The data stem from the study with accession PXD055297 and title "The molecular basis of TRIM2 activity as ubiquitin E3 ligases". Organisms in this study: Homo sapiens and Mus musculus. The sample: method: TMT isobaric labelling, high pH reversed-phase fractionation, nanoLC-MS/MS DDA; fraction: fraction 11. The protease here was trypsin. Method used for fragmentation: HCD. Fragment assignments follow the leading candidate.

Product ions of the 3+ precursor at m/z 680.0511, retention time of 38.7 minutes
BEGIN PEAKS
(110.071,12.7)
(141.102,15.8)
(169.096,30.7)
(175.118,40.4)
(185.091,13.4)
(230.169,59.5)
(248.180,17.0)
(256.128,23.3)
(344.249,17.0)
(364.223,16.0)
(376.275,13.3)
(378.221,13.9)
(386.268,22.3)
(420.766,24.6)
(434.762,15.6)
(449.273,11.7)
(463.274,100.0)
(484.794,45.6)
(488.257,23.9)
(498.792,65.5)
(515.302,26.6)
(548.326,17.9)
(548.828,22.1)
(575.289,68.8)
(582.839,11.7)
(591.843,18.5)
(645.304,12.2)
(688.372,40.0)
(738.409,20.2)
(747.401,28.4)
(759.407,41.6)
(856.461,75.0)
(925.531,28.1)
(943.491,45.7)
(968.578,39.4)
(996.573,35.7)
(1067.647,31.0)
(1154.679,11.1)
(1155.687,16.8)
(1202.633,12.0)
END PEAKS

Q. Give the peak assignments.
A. 175.118 is y1; 488.257 is y5; 575.289 is y6; 688.372 is y7; 759.407 is y8; 856.461 is y9; 943.491 is y10; 386.268 is b1; 378.221 is b6++; 434.762 is b7++; 925.531 is b8; 463.274 is b8++; 996.573 is b9; 498.792 is b9++; 548.326 is b10++; 591.843 is b11++; 738.409 is b6-NH3; 582.839 is b11-H2O++; 968.578 is a9; 141.102 is int(PA-CO); 169.096 is int(PA); 185.091 is int(SP); 256.128 is int(SPA); 230.169 is intact tag; 548.828 is b10++ M+1

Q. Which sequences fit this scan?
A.
#1 (+229.16)-RPAGGSLGAVSPALSGGQAR, 99%

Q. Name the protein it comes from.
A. Ras-related protein Rab-12 (Rab12, P35283, Mus musculus), residues 10 to 29.

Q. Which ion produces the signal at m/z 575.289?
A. The peak at m/z 575.289 belongs to y6, i.e. the last 6 residues (SGGQAR), charge 1+.

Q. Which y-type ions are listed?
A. y1, y5, y6, y7, y8, y9 and y10.

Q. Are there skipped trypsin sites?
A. Missed cleavages: none.